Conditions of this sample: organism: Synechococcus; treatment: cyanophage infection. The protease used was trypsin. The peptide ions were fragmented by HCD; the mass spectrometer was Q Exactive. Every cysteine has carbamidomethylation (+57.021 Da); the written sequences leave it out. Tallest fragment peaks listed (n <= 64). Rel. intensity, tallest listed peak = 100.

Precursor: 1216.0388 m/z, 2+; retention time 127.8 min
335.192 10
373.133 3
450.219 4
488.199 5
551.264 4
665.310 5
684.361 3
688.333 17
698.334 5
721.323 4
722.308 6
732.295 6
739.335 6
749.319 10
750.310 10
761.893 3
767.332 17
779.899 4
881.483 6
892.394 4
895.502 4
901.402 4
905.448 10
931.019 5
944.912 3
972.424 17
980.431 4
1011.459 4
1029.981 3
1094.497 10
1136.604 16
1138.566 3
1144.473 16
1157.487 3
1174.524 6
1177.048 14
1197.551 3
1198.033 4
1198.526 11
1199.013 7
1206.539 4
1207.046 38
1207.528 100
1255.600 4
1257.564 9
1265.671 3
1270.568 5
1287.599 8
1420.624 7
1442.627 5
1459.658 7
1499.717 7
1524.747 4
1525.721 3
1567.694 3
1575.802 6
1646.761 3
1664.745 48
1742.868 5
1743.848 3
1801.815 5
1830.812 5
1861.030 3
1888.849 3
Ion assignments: y3 +STK (335.19) | y4 +D (450.22) | y5 +T (551.26) | y6 +N (665.31) | y9 +SGY (972.42) | y11 +GD (1144.47) | y12 +I (1257.56) | y13 +Y (1420.62) | y14 +F (1567.69) | y15 +P (1664.75) | y16 +H (1801.82) | y16++ (901.40) | y17 +S (1888.85) | y17++ (944.91) | y18++ +A (980.43) | y19++ +V (1029.98) | y20++ +E (1094.50) | b3 +QDE (373.13) | b7 (767.33) | b9 +PF (1011.46) | b10 +Y (1174.52) | b11 +I (1287.60) | b13 +GD (1459.66) | y15-H2O (1646.76) | y16-H2O++ (892.39) | b7-H2O (749.32) | b7-NH3 (750.31) | b10-NH3 (1157.49) | b11-NH3 (1270.57) | b13-NH3 (1442.63) | b13-H2O++ (721.32) | a7 (739.34) | p-H2O++ (1207.05) | p-NH3++ (1207.53)
Likeliest peptide: QDEVASHPFYIGDSGYNTDSTK (99%)
Mods: none; Elemental formula: C105H151N27O40; Precursor error: +0.8 ppm; Intensity explained: 68%; Bond coverage: 15 of 21; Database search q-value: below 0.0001; Measured neutral mass: 2430.063 Da; Stretches of unproven order: Q1-D2, G12-D13, S14-Y16, S20-K22